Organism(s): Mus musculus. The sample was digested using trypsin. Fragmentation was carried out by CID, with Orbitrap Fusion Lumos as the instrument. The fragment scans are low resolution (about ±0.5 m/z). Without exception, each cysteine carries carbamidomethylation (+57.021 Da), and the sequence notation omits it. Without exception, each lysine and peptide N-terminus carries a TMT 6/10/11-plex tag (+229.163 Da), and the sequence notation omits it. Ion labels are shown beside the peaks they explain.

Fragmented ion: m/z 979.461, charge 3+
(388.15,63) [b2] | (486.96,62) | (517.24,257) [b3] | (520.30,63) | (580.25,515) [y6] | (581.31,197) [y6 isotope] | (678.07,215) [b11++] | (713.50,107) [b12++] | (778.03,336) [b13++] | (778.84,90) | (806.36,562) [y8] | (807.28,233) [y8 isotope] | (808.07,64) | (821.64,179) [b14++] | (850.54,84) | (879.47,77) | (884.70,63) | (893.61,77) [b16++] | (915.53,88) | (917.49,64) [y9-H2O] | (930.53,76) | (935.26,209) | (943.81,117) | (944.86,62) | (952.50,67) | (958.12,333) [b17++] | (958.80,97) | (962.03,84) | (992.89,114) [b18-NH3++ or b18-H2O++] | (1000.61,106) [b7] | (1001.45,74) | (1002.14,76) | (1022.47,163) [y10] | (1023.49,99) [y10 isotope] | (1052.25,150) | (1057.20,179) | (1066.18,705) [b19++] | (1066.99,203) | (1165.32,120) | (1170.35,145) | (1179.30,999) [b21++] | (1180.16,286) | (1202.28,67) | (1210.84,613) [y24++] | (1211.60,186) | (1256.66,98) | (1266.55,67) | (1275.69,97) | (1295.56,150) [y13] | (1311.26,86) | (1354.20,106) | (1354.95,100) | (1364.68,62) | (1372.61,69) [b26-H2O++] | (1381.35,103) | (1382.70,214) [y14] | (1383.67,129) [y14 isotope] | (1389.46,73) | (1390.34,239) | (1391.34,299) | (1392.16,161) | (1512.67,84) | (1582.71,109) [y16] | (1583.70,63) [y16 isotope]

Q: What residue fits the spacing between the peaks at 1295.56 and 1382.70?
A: Here the gap is 87.14, a match for serine (S) with its residue mass of 87.03.

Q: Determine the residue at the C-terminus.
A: Arginine, symbol R.

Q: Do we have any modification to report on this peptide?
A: No, nothing to report.

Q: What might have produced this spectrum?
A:
- SAEPTREPGAEAESGSESEPEPGPGPR (0.99)

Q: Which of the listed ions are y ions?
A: y6, y8, y10, y13, y14, y16 and y24.

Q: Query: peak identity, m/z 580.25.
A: m/z 580.25 corresponds to y6, i.e. the last 6 residues (PGPGPR), charge 1+.